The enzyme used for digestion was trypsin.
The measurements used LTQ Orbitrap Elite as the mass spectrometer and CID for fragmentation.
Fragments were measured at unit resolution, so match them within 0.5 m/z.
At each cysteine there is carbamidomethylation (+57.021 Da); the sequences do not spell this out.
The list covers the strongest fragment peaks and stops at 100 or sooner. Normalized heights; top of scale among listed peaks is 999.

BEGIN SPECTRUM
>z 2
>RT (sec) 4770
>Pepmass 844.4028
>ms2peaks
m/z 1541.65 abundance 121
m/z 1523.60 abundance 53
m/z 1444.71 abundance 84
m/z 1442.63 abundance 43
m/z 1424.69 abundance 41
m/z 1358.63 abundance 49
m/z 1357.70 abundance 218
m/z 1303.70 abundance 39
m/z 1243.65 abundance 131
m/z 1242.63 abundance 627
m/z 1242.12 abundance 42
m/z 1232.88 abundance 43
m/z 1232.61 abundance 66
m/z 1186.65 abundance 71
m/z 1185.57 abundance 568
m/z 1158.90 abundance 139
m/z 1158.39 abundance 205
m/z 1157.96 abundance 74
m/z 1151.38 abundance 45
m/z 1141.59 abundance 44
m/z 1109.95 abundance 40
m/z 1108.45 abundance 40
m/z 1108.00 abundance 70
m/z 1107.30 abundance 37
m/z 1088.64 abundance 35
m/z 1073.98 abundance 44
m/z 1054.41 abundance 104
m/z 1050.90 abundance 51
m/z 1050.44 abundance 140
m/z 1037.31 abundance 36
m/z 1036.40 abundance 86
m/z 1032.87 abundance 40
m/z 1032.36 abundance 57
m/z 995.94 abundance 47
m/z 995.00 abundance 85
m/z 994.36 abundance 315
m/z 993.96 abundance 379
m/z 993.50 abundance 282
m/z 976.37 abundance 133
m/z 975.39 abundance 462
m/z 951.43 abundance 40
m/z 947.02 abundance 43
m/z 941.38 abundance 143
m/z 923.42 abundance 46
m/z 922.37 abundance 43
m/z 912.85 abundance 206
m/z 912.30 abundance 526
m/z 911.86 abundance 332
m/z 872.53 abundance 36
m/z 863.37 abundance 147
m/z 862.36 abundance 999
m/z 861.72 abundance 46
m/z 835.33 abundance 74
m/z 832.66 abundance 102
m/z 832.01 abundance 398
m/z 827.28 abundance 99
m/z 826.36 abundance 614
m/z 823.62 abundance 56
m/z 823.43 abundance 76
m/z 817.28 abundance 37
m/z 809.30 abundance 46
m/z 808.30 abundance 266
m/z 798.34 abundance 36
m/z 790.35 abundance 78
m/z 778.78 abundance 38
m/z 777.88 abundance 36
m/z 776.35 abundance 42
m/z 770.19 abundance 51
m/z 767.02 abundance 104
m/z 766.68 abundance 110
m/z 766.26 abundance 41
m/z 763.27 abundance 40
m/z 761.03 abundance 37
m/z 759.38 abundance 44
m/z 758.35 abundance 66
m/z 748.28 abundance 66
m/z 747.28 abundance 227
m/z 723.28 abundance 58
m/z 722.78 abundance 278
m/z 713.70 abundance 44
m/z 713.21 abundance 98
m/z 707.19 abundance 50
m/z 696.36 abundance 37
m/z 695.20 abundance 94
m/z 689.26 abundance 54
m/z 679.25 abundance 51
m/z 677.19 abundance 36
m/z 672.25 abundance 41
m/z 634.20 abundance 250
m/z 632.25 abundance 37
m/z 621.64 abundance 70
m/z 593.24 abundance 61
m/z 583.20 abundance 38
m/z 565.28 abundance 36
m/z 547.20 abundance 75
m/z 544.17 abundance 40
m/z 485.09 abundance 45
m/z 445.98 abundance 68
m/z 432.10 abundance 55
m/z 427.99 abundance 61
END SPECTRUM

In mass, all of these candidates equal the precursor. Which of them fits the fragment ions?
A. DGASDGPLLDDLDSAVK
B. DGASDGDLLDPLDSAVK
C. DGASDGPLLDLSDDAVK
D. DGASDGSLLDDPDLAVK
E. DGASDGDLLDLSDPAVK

The answer is C. Counting the matched b and y ions gives 21 for A, 13 for B, 24 for C, 13 for D and 12 for E.

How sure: 99%
Explained peaks: 862.36 -> y8; 1242.63 -> y12; 826.36 -> b9; 1185.57 -> y11; 975.39 -> y9; 722.78 -> y14(2+); 808.30 -> b9-H2O; 634.20 -> y6; 747.28 -> y7; 1357.70 -> y13; 863.37 -> y8 isotope; 941.38 -> b10; 976.37 -> y9 isotope; 1243.65 -> y12 isotope; 1541.65 -> b16; 1054.41 -> b11; 827.28 -> b9 isotope; 713.21 -> b8; 695.20 -> b8-H2O; 1036.40 -> b11-H2O; 1444.71 -> y14; 547.20 -> y5; 1186.65 -> y11 isotope; 748.28 -> y7 isotope; 758.35 -> y15(2+); 593.24 -> y11(2+); 432.10 -> y4; 1523.60 -> b16-H2O; 679.25 -> y13(2+); 1358.63 -> y13 isotope; 923.42 -> b10-H2O; 809.30 -> b9-H2O isotope; 485.09 -> b6-H2O; 1141.59 -> b12; 1442.63 -> b15; 696.36 -> b8-H2O isotope; 798.34 -> a9; 1037.31 -> b11-H2O isotope